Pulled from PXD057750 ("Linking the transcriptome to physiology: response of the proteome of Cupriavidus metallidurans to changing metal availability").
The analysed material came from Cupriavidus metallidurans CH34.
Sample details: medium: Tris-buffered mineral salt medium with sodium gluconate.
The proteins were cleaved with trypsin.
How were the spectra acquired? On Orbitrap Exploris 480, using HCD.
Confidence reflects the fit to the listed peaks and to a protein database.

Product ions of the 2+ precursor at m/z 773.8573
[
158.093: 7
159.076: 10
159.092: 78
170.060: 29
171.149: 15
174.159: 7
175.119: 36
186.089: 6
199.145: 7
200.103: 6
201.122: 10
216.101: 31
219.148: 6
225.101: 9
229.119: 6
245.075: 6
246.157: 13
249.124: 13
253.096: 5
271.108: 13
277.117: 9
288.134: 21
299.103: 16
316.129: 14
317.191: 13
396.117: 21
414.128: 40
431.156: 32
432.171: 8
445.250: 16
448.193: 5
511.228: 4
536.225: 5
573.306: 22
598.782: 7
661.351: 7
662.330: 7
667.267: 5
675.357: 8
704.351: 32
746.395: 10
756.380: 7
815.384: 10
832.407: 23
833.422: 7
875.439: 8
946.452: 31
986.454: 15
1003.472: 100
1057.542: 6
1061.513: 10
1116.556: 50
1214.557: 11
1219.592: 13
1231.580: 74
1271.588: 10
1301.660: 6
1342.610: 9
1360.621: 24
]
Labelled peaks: [(175.119, "y1"), (246.157, "y2"), (317.191, "y3"), (445.250, "y4"), (573.306, "y5"), (704.351, "y6"), (832.407, "y7"), (946.452, "y8"), (1003.472, "y9"), (1116.556, "y10"), (1231.580, "y11"), (1360.621, "y12"), (316.129, "b2"), (431.156, "b3"), (158.093, "y1-NH3"), (815.384, "y7-NH3"), (986.454, "y9-NH3"), (1214.557, "y11-NH3"), (1342.610, "y12-H2O"), (288.134, "a2"), (200.103, "int. QA"), (201.122, "int. DL-CO"), (229.119, "int. DL"), (245.075, "int. ED"), (159.092, "immonium W")]
Proposed sequence: WEDLGNQMQQAAR
Reliability: almost certain
Modifications: none
Precursor error: +0.4 ppm
Source protein: Aspartate racemase (Rmet_4003, Q1LG55)
Protein positions: 57-69
Organism: Cupriavidus metallidurans
Measured neutral mass: 1545.700 Da
Residues whose order the peaks leave open: none